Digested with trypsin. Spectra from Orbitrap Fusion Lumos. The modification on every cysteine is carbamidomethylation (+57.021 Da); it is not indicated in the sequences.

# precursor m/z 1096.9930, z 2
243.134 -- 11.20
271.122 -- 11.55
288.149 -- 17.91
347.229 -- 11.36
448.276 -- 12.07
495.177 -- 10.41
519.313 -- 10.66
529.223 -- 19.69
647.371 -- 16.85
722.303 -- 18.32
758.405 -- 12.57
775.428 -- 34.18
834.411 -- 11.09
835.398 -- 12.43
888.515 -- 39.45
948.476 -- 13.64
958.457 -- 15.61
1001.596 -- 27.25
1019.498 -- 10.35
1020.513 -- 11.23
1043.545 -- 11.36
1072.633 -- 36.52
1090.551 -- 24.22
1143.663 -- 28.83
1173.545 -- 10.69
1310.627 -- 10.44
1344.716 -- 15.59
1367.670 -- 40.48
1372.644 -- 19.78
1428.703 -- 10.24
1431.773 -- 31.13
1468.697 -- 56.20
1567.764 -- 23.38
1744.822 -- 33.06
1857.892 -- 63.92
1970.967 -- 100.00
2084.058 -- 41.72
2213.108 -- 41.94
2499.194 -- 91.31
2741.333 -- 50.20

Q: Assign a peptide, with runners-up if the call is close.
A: YESDMVTGGYAALINLCCR
Chance of being right: 99%

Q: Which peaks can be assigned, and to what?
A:
ion	m/z
b4+	495.177
y5+	722.303
y6+	835.398
y7+	948.476
y8+	1019.498
y9+	1090.551
y11+	1310.627
y12+	1367.670
y13+	1468.697
y14+	1567.764